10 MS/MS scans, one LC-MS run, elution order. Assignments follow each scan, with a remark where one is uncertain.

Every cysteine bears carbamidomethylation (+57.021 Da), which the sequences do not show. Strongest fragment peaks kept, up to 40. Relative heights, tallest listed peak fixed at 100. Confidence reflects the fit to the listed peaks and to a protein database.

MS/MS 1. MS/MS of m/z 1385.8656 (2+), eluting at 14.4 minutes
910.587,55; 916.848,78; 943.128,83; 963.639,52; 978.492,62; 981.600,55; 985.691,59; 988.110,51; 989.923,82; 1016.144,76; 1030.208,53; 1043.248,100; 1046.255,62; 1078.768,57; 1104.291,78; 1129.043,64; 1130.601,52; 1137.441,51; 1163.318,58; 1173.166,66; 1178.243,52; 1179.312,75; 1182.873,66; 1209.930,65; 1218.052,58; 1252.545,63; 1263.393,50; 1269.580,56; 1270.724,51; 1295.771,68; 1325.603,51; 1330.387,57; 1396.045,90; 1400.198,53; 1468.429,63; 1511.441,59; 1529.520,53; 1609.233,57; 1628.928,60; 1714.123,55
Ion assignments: none made
Match: no reliable match
Precursor neutral mass: 2769.717 Da

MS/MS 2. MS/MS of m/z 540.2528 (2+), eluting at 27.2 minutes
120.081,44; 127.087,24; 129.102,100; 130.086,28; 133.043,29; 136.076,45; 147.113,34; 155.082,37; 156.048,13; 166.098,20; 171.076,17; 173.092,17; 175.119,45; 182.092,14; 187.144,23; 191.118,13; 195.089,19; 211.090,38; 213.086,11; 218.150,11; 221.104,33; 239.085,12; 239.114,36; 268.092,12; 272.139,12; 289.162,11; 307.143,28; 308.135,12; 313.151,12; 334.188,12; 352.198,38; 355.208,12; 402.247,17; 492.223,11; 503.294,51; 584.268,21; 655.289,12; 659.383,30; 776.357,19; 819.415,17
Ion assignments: none made
Match: no peptide assigned
Precursor neutral mass: 1078.491 Da

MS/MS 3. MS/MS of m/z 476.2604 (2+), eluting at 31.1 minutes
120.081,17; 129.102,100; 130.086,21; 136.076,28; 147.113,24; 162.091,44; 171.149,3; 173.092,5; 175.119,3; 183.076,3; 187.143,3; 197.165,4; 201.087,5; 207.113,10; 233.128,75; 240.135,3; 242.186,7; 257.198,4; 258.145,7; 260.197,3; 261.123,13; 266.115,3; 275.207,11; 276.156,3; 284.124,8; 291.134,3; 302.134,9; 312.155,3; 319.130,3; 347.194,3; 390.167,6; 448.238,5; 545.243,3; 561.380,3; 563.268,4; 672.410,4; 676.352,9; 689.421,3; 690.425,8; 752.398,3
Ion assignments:
m/z 147.113: y1
m/z 276.156: y2
m/z 347.194: y3
m/z 448.238: y4
m/z 563.268: y5
m/z 676.352: y6
m/z 129.102: y1-H2O
m/z 130.086: y1-NH3
m/z 258.145: y2-H2O
m/z 120.081: imm. F
Match: FKLDTAEK
Confidence: 98%
Next best: none in contention
Theoretical neutral mass: 950.5073 Da; Error: -1.1 ppm; Precursor neutral mass: 950.506 Da

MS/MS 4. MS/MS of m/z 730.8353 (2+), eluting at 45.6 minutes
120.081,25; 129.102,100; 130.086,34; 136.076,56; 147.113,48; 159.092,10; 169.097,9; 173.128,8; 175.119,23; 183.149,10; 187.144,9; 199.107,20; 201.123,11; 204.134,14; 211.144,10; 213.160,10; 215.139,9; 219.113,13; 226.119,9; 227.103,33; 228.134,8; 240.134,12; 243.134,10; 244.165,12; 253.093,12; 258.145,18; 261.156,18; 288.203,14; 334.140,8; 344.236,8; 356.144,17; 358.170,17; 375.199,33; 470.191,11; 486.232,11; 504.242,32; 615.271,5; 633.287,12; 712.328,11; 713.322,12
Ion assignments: none made
Match: unknown
Precursor neutral mass: 1459.656 Da

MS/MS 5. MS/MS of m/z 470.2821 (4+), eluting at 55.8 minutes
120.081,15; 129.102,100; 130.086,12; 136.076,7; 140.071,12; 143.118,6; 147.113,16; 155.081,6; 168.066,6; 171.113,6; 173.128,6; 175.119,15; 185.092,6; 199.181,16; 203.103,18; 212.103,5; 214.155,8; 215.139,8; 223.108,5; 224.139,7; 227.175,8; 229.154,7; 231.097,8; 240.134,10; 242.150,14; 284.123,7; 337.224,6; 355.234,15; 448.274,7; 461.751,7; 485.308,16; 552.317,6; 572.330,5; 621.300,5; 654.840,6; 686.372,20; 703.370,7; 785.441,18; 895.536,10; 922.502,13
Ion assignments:
m/z 147.113: y1
m/z 485.308: y5
m/z 895.536: y9
m/z 448.274: y9(2+)
m/z 129.102: y1-H2O
m/z 130.086: y1-NH3
m/z 229.154: y2-NH3
m/z 173.128: a2
Match: LSEKLGIELPNAKPAAVK
Confidence: 60%
Next best: none in contention
Precursor neutral mass: 1877.099 Da

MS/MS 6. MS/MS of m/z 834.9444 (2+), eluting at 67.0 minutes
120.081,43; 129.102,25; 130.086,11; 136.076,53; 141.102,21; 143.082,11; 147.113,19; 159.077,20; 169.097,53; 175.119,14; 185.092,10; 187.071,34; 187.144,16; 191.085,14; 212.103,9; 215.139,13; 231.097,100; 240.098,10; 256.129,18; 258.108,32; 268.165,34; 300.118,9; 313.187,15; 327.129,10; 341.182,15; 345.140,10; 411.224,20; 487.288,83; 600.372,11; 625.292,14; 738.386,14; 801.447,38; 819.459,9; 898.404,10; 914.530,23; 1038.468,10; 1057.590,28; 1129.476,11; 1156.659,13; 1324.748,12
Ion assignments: none made
Match: none found
Precursor neutral mass: 1667.874 Da

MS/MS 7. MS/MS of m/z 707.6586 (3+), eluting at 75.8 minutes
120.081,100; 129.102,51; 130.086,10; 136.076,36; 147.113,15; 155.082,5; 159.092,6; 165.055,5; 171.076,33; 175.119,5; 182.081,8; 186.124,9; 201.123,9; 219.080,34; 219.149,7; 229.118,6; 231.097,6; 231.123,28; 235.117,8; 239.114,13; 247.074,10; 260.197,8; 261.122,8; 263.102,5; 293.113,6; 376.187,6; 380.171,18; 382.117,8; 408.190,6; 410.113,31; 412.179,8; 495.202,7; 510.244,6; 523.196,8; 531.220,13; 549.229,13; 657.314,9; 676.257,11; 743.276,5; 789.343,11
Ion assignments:
m/z 182.081: y1
m/z 549.229: y4
m/z 247.074: b2
m/z 676.257: b6
m/z 789.343: b7
m/z 293.113: y2-H2O
m/z 531.220: y4-H2O
m/z 219.080: a2
m/z 186.124: internal GK
m/z 201.123: internal DL-CO
m/z 229.118: internal DL
m/z 231.097: internal TE
m/z 239.114: internal HT
m/z 263.102: internal FD
m/z 376.187: internal DLF
m/z 120.081: imm. F
m/z 136.076: imm. Y
Match: DMEGKDLFVFDFKHTEY
Confidence: 90%
Next best: none in contention
Theoretical neutral mass: 2119.9561 Da; Error: -1.0 ppm; Precursor neutral mass: 2119.954 Da

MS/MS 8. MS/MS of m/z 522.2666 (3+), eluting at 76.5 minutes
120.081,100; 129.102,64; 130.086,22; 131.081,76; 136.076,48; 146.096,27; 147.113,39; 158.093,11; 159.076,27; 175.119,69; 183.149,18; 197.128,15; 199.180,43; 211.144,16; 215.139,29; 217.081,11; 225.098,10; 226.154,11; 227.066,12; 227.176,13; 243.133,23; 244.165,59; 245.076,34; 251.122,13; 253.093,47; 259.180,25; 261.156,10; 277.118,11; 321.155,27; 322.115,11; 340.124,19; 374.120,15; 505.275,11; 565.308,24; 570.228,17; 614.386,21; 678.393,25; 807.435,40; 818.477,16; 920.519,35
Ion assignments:
m/z 175.119: y1
m/z 565.308: y4
m/z 678.393: y5
m/z 807.435: y6
m/z 920.519: y7
m/z 159.076: b2
m/z 158.093: y1-NH3
m/z 131.081: a2
m/z 374.120: internal EDE
m/z 120.081: imm. F
Match: SAEDEIIEIFKDR
Confidence: 98%
Next best: none in contention
Theoretical neutral mass: 1563.7781 Da; Error: -0.1 ppm; Precursor neutral mass: 1563.778 Da

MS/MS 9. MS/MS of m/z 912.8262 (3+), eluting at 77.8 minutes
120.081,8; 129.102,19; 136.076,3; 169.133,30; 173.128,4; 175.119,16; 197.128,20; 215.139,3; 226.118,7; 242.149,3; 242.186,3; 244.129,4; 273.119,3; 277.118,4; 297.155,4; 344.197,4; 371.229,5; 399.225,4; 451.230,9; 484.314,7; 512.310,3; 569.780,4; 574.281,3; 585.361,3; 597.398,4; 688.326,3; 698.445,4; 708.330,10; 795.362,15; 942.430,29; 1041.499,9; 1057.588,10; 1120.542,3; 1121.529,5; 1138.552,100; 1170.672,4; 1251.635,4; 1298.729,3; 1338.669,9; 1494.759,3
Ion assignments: none made
Match: no confident match
Precursor neutral mass: 2735.457 Da

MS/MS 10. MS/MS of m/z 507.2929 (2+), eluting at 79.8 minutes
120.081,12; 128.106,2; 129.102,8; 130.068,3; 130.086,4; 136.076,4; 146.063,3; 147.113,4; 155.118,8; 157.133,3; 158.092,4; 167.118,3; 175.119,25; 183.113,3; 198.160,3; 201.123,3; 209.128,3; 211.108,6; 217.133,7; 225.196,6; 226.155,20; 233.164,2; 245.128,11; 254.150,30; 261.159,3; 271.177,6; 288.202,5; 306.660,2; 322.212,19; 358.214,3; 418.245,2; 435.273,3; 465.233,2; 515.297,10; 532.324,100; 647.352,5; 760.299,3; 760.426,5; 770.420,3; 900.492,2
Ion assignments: none made
Match: none found
Precursor neutral mass: 1012.571 Da

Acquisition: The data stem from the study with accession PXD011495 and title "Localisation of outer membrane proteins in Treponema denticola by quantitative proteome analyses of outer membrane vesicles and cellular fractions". The analysed material came from Treponema denticola ATCC 35405. Recorded for this sample: strain: ATCC 35405. Proteins were digested with trypsin. Note that the instrument was Q Exactive.